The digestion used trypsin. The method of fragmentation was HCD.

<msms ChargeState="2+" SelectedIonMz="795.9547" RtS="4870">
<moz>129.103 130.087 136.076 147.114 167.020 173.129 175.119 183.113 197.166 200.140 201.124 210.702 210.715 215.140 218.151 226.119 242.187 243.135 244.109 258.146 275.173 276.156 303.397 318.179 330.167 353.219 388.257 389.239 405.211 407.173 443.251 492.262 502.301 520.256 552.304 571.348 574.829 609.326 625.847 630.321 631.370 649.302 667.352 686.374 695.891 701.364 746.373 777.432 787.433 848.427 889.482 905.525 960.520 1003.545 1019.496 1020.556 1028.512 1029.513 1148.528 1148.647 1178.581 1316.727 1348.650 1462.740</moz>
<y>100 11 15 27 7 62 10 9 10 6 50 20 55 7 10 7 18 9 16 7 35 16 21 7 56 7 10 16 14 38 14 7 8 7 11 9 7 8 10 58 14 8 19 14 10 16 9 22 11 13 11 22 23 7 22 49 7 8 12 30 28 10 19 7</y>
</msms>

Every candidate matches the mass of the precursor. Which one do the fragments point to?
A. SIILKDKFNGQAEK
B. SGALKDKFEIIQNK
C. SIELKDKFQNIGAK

C
Count the b and y ions that match: 4 for A, 2 for B and 18 for C.

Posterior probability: 0.90
Labelled peaks: 129.10 (y1-18) | 130.09 (y1-17) | 147.11 (y1) | 173.13 (a2) | 183.11 (b2-18) | 200.14 (y2-18) | 201.12 (b2) | 215.14 (internal IE-28) | 218.15 (y2) | 242.19 (internal LK) | 243.14 (internal IE) | 258.15 (y3-17) | 275.17 (y3) | 330.17 (b3) | 388.26 (y4) | 443.25 (b4) | 502.30 (y5) | 571.35 (b5) | 574.83 (y10^2) | 631.37 (y11^2) | 686.37 (b6) | 695.89 (y12^2) | 777.43 (y7) | 787.43 (prec-17^2) | 905.53 (y8) | 1020.56 (y9) | 1148.65 (y10) | 1316.73 (b11)